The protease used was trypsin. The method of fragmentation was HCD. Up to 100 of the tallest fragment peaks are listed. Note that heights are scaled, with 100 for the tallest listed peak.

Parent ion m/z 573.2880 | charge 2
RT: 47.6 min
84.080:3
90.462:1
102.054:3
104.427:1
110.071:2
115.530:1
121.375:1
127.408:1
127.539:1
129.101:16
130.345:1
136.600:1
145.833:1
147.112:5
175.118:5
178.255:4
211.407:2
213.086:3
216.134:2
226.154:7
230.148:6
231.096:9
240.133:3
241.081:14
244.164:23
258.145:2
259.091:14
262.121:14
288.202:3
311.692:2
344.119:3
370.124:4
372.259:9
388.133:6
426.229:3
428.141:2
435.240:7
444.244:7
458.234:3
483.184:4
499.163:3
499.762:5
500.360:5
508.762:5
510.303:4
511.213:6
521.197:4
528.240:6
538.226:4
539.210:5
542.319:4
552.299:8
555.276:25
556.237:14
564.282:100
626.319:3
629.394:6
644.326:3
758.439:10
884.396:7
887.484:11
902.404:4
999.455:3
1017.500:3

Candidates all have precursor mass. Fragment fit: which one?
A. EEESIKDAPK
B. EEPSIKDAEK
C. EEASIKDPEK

Option A, EEESIKDAPK. The counts of b and y ions that match are 10 for A, 6 for B and 6 for C.

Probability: 0.98
Peak assignments:
Imm-K-NH3: 84.080
a1: 102.054
y1-H2O: 129.101
y1: 147.112
y2-H2O: 226.154
a2: 231.096
b2-H2O: 241.081
y2: 244.164
b2: 259.091
b3-H2O: 370.124
b3: 388.133
y8-H2O^2+: 435.240
y8^2+: 444.244
y9-H2O^2+: 499.762
y9^2+: 508.762
precursor-H2O^2+: 564.282
y7: 758.439
b8-H2O: 884.396
y8: 887.484
b8: 902.404
b9: 999.455